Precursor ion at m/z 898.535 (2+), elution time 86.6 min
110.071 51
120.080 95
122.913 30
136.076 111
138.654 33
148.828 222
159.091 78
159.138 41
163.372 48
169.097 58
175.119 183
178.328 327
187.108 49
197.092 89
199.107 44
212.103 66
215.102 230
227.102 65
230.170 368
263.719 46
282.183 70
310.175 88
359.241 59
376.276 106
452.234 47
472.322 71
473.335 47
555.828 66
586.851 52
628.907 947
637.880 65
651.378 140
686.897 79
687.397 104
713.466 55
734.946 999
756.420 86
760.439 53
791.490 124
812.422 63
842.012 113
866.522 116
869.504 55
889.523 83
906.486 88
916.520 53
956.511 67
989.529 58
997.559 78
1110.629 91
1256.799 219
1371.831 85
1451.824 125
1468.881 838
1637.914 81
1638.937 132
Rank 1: (+42.01)-ATIPDWK(+229.16)LQLLAR (99%)
PTMs: acetylation on the N-terminus and a TMT 6/10/11-plex tag on K7 | Chemical formula: C81[13C]4H139N20[15N]O21 | Matched intensity: 62% | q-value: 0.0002 | Taxon: Homo sapiens | Order not shown by the fragments: W6-K7, L8-Q9, L11-A12
Assigned peaks: 159.091 [imm. W]; 175.119 [y1]; 187.108 [a2]; 197.092 [b2-H2O]; 215.102 [b2]; 230.170 [whole tag]; 310.175 [b3-H2O]; 359.241 [y3]; 472.322 [y4]; 628.907 [y8^2]; 713.466 [y6]; 734.946 [y10^2]; 756.420 [int PDWK(+229.16)]; 791.490 [y11^2]; 842.012 [y12^2]; 869.504 [int PDWK(+229.16)L]; 889.523 [parent-H2O^2]; 997.559 [int PDWK(+229.16)LQ]; 1256.799 [y8]; 1371.831 [y9]; 1468.881 [y10]

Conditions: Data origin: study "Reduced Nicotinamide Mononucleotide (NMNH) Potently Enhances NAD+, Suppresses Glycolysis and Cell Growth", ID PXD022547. The sample was taken from Homo sapiens. The sample: material: cultured cells. The proteins underwent trypsin digestion. Mass spectrometer Orbitrap Fusion Lumos, fragmentation HCD.